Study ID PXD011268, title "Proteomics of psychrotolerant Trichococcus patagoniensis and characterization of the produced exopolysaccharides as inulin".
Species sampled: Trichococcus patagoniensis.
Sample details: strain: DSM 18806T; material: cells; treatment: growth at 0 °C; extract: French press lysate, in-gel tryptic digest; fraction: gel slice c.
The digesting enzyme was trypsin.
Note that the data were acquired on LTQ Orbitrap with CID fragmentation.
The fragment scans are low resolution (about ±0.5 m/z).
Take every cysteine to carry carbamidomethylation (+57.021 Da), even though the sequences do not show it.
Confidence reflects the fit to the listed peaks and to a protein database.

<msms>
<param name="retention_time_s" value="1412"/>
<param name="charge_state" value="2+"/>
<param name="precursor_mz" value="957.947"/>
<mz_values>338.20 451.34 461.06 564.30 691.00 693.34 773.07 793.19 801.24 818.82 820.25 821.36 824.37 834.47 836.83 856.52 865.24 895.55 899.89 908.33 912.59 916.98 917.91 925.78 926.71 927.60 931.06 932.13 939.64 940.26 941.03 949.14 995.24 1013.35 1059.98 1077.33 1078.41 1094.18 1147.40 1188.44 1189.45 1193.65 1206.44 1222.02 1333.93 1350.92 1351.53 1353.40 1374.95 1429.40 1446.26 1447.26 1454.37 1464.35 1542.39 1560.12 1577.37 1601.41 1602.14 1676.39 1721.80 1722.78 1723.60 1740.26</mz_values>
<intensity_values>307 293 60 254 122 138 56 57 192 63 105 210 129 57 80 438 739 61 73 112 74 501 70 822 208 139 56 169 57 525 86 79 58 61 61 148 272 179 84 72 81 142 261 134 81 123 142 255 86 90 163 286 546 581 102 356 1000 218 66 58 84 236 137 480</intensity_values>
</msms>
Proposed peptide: ANQM(+15.99)TM(+15.99)QQEQELLYR
Reliability: confident, 99%
Other possibilities: none in contention
Molecular formula: C78H127N23O29S2 | Share of listed intensity explained: 52% | Bonds covered: 12 of 14 | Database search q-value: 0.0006 | Protein: Aspartokinase (C8U37_105124, A0A2T5IN30) | Species: Trichococcus patagoniensis | Measured neutral mass: 1913.879 Da | Order taken from the database: A1-N2, Q8-E9
Annotation: 338.20 is y2 | 564.30 is y4 | 693.34 is y5 | 821.36 is y6 | 1078.41 is y8 | 1206.44 is y9 | 1353.40 is y10 | 1454.37 is y11 | 1601.41 is y12 | 801.24 is y12^2 | 865.24 is y13^2 | 461.06 is b4 | 1094.18 is b9 | 1222.02 is b10 | 1351.53 is b11 | 1464.35 is b12 | 1577.37 is b13 | 1740.26 is b14 | 1188.44 is y9-18 | 1189.45 is y9-17 | 691.00 is b6-18 | 1446.26 is b12-18 | 1447.26 is b12-17